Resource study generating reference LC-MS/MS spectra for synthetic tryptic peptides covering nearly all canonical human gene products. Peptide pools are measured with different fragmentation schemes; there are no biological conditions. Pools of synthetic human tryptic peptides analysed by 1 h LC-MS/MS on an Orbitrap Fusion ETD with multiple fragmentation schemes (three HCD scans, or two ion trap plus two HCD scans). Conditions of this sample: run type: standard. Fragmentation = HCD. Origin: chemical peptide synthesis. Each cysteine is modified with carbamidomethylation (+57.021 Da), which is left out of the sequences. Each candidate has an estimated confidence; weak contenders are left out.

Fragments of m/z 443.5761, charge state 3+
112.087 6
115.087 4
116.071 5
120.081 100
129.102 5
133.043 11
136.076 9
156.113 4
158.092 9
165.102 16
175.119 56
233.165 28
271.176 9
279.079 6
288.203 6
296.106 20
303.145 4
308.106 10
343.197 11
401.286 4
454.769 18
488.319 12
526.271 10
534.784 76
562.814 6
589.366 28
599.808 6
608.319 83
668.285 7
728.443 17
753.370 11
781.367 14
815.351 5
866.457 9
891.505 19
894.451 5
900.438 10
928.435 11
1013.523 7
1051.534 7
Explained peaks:
* 175.12 = y1
* 288.20 = y2
* 401.29 = y3
* 488.32 = y4
* 589.37 = y5
* 454.77 = y7++
* 534.78 = y8++
* 608.32 = y9++
* 928.44 = b7
* 158.09 = y1-NH3
* 271.18 = y2-NH3
* 728.44 = y6-NH3
* 891.51 = y7-NH3
* 1051.53 = y8-NH3
* 526.27 = y8-NH3++
* 599.81 = y9-NH3++
* 233.17 = a2
* 900.44 = a7
* 308.11 = int. FC
* 112.09 = immonium R-NH3
* 120.08 = immonium F
* 133.04 = immonium C(cam)
* 136.08 = immonium Y
Candidate: LFCYRTSLIR
ID confidence: 99%
Other contenders: none in contention
Chemical formula: C60H97N17O15S; Error: -0.5 ppm; Matched intensity: 80%; Bonds covered: 8 of 9; Measured neutral mass: 1327.706 Da; Order taken from the database: Y4-R5